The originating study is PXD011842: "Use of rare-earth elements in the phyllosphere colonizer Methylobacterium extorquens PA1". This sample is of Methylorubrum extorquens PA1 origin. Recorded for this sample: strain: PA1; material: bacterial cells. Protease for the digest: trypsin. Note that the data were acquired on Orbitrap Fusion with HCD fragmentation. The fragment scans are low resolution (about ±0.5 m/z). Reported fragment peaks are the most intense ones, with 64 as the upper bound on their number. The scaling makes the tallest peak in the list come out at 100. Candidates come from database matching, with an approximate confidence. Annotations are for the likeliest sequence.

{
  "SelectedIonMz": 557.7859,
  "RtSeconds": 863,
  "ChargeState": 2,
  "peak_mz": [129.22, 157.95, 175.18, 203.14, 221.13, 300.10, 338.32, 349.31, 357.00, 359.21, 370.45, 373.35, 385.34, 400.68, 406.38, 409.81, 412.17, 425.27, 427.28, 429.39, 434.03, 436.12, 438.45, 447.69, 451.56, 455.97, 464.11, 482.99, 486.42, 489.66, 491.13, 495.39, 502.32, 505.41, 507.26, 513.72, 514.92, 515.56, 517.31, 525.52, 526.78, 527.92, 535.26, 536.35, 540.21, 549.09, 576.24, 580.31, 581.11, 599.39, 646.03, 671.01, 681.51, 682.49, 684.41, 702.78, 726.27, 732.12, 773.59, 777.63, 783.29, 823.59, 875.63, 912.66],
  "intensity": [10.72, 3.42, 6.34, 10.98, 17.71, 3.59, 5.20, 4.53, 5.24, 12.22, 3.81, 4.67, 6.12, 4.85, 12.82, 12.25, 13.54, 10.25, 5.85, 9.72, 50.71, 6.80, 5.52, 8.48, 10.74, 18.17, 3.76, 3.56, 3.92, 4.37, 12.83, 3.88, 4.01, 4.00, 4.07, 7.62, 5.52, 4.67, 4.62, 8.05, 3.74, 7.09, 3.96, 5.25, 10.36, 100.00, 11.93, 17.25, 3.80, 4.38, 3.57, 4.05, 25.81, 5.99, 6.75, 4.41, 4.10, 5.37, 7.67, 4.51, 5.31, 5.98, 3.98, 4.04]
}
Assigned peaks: y1 +R 175.18, y2 +Y 338.32, y3 +I 451.56, y4 +E 580.31, y5 +T 681.51, y6++ +H 409.81, y7 +G 875.63, b4 434.03, b5 +T 535.26, b7 +EI 777.63, y7-H2O++ 429.39, b5-H2O 517.31, parent-H2O++ 549.09, y5 13C 682.49
Suggested sequence: (-17.03)-QKGHTEIYR [low, 50%] or (-17.03)-QKGHTELYR [low, 50%]
Leucine and isoleucine cannot be told apart here.